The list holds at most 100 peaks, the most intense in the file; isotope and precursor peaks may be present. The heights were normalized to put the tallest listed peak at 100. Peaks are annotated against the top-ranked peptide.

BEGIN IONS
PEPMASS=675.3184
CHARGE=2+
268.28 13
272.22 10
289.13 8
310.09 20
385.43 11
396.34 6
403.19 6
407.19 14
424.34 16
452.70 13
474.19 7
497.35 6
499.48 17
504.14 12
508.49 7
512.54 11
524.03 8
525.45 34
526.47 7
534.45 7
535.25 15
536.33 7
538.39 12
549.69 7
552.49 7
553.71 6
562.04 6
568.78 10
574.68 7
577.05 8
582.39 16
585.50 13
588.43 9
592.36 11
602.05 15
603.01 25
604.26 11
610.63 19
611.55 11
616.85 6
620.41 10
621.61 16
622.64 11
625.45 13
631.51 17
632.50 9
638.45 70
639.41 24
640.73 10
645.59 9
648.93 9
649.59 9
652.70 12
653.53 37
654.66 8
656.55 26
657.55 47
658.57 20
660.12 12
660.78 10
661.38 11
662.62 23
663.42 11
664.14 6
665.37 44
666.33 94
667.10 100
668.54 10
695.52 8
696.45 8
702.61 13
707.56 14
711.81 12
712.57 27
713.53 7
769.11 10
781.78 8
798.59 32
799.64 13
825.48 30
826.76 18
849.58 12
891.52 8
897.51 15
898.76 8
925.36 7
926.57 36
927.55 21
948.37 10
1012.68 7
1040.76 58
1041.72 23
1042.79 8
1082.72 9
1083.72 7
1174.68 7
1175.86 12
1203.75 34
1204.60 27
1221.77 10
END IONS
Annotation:
  424.34 y3 +NYK
  552.49 y4 +Q
  712.57 y5 +C[Carbamidomethyl]
  825.48 y6 +I
  1082.72 y8 +QE
  268.28 b2 +[Ammonia-loss]-QR
  396.34 b3 +Q
  525.45 b4 +E
  638.45 b5 +I
  798.59 b6 +C[Carbamidomethyl]
  926.57 b7 +Q
  1040.76 b8 +N
  1203.75 b9 +Y
  534.45 y4-H2O
  695.52 y5-NH3
  1221.77 y9-NH3
  508.49 b4-NH3
  497.35 a4
  1012.68 a8
  666.33 parent-H2O²⁺
  526.47 b4+i
  639.41 b5+i
  713.53 y5+i
  799.64 b6+i
  927.55 b7+i
  1041.72 b8+i
  1083.72 y8+i
  1204.60 b9+i
Rank 1: [Ammonia-loss]-QRQEIC[Carbamidomethyl]QNYK
Posterior probability: 99%
Monoisotopic mass: 1348.6194 Da | Error: +2.1 ppm | Intensity explained: 39% | Organism: Mus musculus | Precursor neutral mass: 1348.622 Da | Stretches of unproven order: Q1-R2

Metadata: Material from Mus musculus was analysed. Conditions of this sample: strain: 4T1; material: extracellular vesicles; treatment: vehicle (cremophor); time: 72 h; medium: EV-depleted medium with 5% FBS. MS/MS acquired on LTQ Orbitrap Elite. MS2 resolution: low (0.5 m/z tolerance).